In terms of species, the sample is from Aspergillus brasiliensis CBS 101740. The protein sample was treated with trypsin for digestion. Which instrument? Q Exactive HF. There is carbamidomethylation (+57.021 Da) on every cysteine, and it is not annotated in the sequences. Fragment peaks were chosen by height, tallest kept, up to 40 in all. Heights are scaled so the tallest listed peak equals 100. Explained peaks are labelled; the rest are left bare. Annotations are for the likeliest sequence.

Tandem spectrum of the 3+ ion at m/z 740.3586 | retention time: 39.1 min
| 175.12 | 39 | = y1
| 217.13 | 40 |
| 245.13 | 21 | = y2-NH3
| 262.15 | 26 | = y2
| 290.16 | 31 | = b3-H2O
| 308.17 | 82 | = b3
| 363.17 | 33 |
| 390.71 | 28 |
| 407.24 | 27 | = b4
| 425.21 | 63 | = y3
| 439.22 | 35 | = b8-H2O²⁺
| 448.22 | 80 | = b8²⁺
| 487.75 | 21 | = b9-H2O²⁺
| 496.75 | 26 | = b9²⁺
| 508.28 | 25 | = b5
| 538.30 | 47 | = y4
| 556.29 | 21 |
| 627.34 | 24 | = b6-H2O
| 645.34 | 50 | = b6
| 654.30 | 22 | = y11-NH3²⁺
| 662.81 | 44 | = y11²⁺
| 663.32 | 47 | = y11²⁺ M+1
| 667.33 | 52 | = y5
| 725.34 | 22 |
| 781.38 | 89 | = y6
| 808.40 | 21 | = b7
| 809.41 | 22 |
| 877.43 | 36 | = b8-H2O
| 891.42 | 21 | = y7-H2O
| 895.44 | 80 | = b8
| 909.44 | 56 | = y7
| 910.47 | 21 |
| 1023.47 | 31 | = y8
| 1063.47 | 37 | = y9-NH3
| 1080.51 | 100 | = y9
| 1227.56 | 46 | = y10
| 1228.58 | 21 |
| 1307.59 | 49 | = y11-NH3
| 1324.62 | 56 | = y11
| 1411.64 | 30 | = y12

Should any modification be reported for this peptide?
No modification to report.

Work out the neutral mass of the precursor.
2218.054 Da, from (m/z − 1.00728) × 3.

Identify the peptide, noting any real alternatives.
GIHVTHYSPFGNQNELYSR (99%)

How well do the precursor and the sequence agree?
We calculate m/z 740.3591, so the error is -0.7 ppm.

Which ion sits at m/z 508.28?
At m/z 508.28 the ion is b5, which denotes the first 5 residues (GIHVT), charge 1+.

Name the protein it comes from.
D-xylose reductase [NAD(P)H] (ASPBRDRAFT_174976, A0A1L9UR43), residues 197 to 215.